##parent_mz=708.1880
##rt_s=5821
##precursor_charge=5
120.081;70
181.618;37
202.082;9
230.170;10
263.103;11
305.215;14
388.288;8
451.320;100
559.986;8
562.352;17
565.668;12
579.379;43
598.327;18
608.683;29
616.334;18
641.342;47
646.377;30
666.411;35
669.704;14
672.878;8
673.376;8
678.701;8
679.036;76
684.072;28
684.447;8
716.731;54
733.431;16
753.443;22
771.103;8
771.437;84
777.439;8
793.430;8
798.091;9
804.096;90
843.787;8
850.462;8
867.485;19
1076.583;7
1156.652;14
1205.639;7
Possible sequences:
1. [+304.2071]-K[+304.2071]K[+304.2071]S[+79.9663]EPDDELLFDFLNSSQK[+304.2071], probability 0.99
Elemental formula: C131[13C]28H255N28[15N]8O50P | Error: +2.2 ppm | Explained intensity: 67% | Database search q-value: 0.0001 | Precursor neutral mass: 3535.904 Da
Peaks accounted for: 120.081 imm. F, 202.082 NS internal, 263.103 FD internal, 305.215 whole tag, 451.320 y1, 559.986 b6^3+, 562.352 y2-NH3, 579.379 y2, 598.327 b7^3+, 641.342 b8^3+, 666.411 y3, 679.036 b9^3+, 684.447 b4-H3PO4^2+, 716.731 b10^3+, 733.431 b4^2+, 753.443 y4, 804.096 b12^3+, 850.462 y5-NH3, 867.485 y5, 1156.652 b12-H3PO4^2+, 1205.639 b12^2+

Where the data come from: Source species: Mus musculus. Sample details: strain: C57BL/6J; material: substantia nigra; extract: phosphopeptide enrichment (Fe-NTA); method: TMTpro multiplex, Orbitrap LC-MS/MS; mixed conditions: alpha-synuclein monomer or preformed fibril injection, normoxia (21% oxygen) or hypoxia (11% oxygen). The peptides come from proteins digested with trypsin. How were the ions fragmented? By HCD.